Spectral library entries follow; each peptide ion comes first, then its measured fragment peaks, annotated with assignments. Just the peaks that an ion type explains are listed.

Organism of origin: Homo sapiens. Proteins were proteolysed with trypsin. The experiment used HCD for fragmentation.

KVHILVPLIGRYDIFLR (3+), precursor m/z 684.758
110.072(18) [Imm-H] / 120.082(3) [Imm-F] / 136.076(2) [Imm-Y] / 175.120(13) [y_1] / 185.166(2) [internal LV-28]
199.181(2) [internal IL-28] / 210.161(5) [b_2-18] / 211.146(3) [b_2-17] / 213.160(2) [internal LV] / 223.157(25) [internal HI-28]
227.176(3) [internal IL] / 228.172(4) [b_2] / 237.136(11) [internal VH] / 251.152(24) [internal HI] / 271.177(2) [y_2-17]
337.236(2) [a_3] / 347.221(10) [b_3-18] / 350.221(6) [internal VHI] / 364.235(4) [internal HIL] / 365.232(10) [b_3]
450.322(4) [a_4] / 460.306(2) [b_4-18] / 463.306(7) [internal VHIL] / 478.316(7) [b_4] / 548.359(22) [y_4]
591.402(3) [b_5] / 609.037(50) [y_15(3+)] / 642.059(5) [y_16(3+)] / 673.387(5) [y_11-17(2+)] / 679.085(3) [prec-17(3+)]
681.902(32) [y_11(2+)] / 690.467(4) [b_6] / 731.437(22) [y_12(2+)] / 752.955(2) [b_13(2+)] / 753.452(2) [b_13(2+) M+1]
787.978(100) [y_13(2+)] / 826.445(3) [y_6] / 844.521(66) [y_14(2+)] / 913.051(32) [y_15(2+)] / 962.585(8) [y_16(2+)]
1022.545(4) [y_8-17] / 1135.621(3) [y_9-17] / 1345.778(4) [y_11-17] / 1362.797(2) [y_11]
Assignment confidence: 99%